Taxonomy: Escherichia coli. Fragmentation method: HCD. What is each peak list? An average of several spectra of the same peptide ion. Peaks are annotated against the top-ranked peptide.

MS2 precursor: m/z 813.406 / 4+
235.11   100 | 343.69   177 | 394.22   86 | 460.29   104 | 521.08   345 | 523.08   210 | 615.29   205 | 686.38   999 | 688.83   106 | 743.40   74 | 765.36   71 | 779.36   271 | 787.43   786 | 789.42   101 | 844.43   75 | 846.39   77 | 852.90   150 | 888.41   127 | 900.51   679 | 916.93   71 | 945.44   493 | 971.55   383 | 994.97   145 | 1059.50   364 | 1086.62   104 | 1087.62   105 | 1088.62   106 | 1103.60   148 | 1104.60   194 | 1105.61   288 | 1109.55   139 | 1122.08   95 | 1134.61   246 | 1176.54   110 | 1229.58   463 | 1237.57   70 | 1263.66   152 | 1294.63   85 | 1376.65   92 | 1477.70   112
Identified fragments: y6 = 686.38 | y7 = 787.43 | y8 = 900.51 | y9 = 971.55 | y10 = 1134.61 | y6 2+ = 343.69 | y11 = 1263.66 | y4 = 460.29 | internal YA = 235.11 | y7 2+ = 394.22
Candidate: SN(+0.98)VYGKNHDTGVSPVFAGGVEYAITPEIATR - 35%; else SNVYGKN(+0.98)HDTGVSPVFAGGVEYAITPEIATR - 25%
Same sequence; the site is what is uncertain.